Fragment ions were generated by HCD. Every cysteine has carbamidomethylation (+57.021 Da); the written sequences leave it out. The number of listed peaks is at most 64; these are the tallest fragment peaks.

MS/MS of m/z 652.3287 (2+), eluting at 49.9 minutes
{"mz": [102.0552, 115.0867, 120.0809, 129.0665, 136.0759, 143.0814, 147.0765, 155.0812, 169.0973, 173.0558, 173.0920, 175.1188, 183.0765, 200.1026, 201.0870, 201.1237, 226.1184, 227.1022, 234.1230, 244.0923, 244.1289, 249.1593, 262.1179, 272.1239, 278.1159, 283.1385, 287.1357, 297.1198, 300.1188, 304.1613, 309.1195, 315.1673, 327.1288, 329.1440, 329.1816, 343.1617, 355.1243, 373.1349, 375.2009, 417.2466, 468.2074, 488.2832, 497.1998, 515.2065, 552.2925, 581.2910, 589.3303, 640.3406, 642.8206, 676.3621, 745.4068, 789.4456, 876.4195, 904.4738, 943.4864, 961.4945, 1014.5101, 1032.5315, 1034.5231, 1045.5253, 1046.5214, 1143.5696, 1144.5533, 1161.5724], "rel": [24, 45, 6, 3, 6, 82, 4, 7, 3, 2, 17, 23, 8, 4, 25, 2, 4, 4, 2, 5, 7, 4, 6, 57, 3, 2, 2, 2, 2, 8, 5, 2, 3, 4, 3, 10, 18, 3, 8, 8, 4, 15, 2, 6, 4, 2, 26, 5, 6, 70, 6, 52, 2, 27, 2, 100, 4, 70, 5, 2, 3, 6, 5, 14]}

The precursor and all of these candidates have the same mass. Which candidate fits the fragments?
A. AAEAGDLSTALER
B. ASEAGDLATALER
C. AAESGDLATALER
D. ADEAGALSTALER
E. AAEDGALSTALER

Choice A, AAEAGDLSTALER.

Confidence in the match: confident
Matched peaks: y1 at 175.1188, y2 at 304.1613, y3 at 417.2466, y4 at 488.2832, y5 at 589.3303, y6 at 676.3621, y7 at 789.4456, y8 at 904.4738, y9 at 961.4945, y10 at 1032.5315, y11 at 1161.5724, y11^2 at 581.2910, b2 at 143.0814, b3 at 272.1239, b4 at 343.1617, b6 at 515.2065, y2-NH3 at 287.1357, y9-H2O at 943.4864, y11-H2O at 1143.5696, y11-NH3 at 1144.5533, b6-H2O at 497.1998, a2 at 115.0867, a3 at 244.1289, a4 at 315.1673, int(AG) at 129.0665, int(TA-H2O) at 155.0812, int(GD) at 173.0558, int(TA) at 173.0920, int(AE-H2O) at 183.0765, int(AE) at 201.0870, int(LS) at 201.1237, int(AGD) at 244.0923, int(AEAG) at 329.1440, int(EAGD) at 373.1349, imm(E) at 102.0552